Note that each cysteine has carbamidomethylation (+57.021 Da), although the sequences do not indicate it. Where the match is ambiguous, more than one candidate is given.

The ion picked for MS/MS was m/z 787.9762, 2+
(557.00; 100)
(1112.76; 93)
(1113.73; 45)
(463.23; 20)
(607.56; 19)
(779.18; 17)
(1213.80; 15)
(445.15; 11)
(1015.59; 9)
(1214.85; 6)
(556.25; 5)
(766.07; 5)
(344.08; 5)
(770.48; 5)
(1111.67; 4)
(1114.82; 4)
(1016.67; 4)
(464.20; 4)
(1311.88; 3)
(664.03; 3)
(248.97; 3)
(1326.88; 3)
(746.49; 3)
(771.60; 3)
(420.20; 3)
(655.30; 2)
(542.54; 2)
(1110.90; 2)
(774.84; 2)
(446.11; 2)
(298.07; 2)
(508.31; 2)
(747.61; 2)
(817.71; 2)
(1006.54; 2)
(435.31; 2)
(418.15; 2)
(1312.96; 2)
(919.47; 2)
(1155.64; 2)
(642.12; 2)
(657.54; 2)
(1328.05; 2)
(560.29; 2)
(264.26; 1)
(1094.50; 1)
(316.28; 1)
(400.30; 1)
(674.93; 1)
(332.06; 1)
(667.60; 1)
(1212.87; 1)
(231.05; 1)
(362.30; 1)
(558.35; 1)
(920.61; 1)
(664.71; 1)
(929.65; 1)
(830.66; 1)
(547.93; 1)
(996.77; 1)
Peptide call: FTITPPTAQVVGVLK[Label:2H(4)] (confidence 99%)
Mods: a SILAC label on K15; Source protein: F-actin-capping protein subunit alpha-1 (CAPZA1, P52907)
Interpreted peaks:
* 248.97 = b2
* 344.08 = b3-H2O
* 420.20 = y4
* 445.15 = b4-H2O
* 446.11 = b4-H2O isotope
* 463.23 = b4
* 464.20 = b4 isotope
* 557.00 = y11++
* 607.56 = y12++
* 664.03 = y13++
* 746.49 = y7
* 779.18 = precursor-H2O++
* 1015.59 = y10
* 1016.67 = y10 isotope
* 1112.76 = y11
* 1113.73 = y11 isotope
* 1213.80 = y12
* 1214.85 = y12 isotope
* 1311.88 = b13
* 1312.96 = b13 isotope
* 1326.88 = y13
* 1328.05 = y13 isotope

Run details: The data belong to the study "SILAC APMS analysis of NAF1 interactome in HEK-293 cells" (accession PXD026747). The specimen is from Homo sapiens. Sample details: strain: Flp-In T-REx 293; material: cells; time: 3 h induction. The digestion used trypsin. Spectra from LTQ Orbitrap Elite. MS2 resolution: low (0.5 m/z tolerance).